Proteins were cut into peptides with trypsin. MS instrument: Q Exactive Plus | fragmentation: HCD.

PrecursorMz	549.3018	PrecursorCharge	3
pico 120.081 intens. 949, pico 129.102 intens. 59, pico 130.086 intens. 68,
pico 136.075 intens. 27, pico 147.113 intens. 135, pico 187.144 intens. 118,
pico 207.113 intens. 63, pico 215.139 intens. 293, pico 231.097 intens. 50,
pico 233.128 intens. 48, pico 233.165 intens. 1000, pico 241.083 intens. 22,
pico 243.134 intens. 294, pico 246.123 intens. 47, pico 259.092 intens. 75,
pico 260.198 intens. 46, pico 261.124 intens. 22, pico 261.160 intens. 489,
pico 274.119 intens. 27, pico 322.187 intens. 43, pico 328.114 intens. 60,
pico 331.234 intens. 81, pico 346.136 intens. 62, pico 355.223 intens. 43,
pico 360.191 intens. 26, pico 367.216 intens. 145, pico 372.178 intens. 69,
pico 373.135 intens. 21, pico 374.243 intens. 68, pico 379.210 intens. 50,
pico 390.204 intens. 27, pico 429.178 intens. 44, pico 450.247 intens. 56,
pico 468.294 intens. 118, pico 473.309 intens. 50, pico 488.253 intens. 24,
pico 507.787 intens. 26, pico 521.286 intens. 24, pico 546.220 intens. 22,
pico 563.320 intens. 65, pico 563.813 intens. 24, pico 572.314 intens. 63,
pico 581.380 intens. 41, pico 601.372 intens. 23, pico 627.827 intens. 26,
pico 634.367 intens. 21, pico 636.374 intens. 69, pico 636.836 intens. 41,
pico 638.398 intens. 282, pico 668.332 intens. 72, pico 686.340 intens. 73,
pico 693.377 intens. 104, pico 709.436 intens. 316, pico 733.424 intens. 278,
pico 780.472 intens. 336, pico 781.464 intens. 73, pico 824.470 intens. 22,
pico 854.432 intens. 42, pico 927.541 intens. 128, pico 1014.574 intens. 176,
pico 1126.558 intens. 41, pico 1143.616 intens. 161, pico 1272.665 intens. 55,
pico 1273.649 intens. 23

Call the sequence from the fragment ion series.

The precursor is at m/z 549.3018, its charge is 3+, and its neutral mass is 1644.884 Da.

The y series goes from the C-terminus, and its starting value is water plus a proton (19.018):
y1 147.113: +128.095 = K
y2 260.198: +113.085 = L/I
y3 331.234: +71.036 = A
y4 468.294: +137.060 = H
y5 581.380: +113.086 = L/I
y6 638.398: +57.018 = G
y7 709.436: +71.038 = A
y8 780.472: +71.036 = A
y9 927.541: +147.069 = F
y10 1014.574: +87.033 = S
y11 1143.616: +129.042 = E
y12 1272.665: +129.049 = E
End of the y ladder to MH+: 373.23 = a gap, left open

The b ions, taken from the N-terminus, build up from a proton (1.007):
b2 261.160: +260.153 = a gap (could be F + L/I, in either order)
b3 374.243: +113.083 = L/I

Result: <260.153>LEESFAAGLHALK, incomplete where a mass is shown. Each L may be isoleucine.

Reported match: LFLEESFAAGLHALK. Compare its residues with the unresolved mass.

- LF: calculated 260.152, observed 260.153
The peptide's calculated mass is 1644.888 Da.

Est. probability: 99%
Fragment ions:
m/z 147.11: y1
m/z 260.20: y2
m/z 331.23: y3
m/z 468.29: y4
m/z 581.38: y5
m/z 638.40: y6
m/z 709.44: y7
m/z 355.22: y7^2+
m/z 780.47: y8
m/z 927.54: y9
m/z 1014.57: y10
m/z 507.79: y10^2+
m/z 1143.62: y11
m/z 572.31: y11^2+
m/z 1272.67: y12
m/z 636.84: y12^2+
m/z 693.38: y13^2+
m/z 261.16: b2
m/z 374.24: b3
m/z 129.10: y1-H2O
m/z 130.09: y1-NH3
m/z 627.83: y12-H2O^2+
m/z 233.17: a2
m/z 231.10: internal EE-CO
m/z 241.08: internal EE-H2O
m/z 243.13: internal LE
m/z 259.09: internal EE
m/z 322.19: internal LHA
m/z 372.18: internal LEE
m/z 379.21: internal AGLH
m/z 390.20: internal FLE
m/z 120.08: imm F
Looks chimeric with: TIVDQELLPYVQVK, 3+, precursor 548.98. Ions: b2 215.14, y4 473.31, y5 636.37, b6 686.34, y6 733.42